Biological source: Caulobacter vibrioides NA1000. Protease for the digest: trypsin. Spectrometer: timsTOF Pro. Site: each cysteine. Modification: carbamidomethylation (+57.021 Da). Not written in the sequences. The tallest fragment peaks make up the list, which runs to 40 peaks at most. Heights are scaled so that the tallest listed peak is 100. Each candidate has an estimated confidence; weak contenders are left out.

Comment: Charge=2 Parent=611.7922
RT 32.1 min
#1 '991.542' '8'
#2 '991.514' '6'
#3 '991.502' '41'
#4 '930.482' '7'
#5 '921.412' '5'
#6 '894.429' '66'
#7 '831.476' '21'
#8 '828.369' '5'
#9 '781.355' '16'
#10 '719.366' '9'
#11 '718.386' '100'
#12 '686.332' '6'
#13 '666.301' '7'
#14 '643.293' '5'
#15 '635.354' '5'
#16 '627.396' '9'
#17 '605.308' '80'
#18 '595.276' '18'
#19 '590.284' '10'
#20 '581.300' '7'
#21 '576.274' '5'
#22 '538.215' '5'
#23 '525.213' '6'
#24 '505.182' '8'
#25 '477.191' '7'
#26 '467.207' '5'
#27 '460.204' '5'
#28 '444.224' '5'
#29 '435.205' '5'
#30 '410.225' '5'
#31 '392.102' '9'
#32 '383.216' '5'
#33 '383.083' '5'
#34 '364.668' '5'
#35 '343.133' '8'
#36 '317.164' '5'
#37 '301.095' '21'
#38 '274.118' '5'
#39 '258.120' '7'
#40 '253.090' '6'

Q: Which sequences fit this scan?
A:
1. ACCILGLCGAK [99%]

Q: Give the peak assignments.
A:
* 435.205 = y4
* 605.308 = y6
* 718.386 = y7
* 831.476 = y8
* 991.502 = y9
* 576.274 = y10(2+)
* 392.102 = b3
* 505.182 = b4
* 477.191 = a4
* 444.224 = internal-CILG

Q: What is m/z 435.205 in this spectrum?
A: m/z: 435.205 | Ion: y4 | Description: the last 4 residues (CGAK), charge 1+

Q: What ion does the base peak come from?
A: m/z 718.386 is labelled y7, which refers to the last 7 residues (LGLCGAK), charge 1+.

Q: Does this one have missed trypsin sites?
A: None present.

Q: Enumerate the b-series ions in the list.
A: b3 and b4.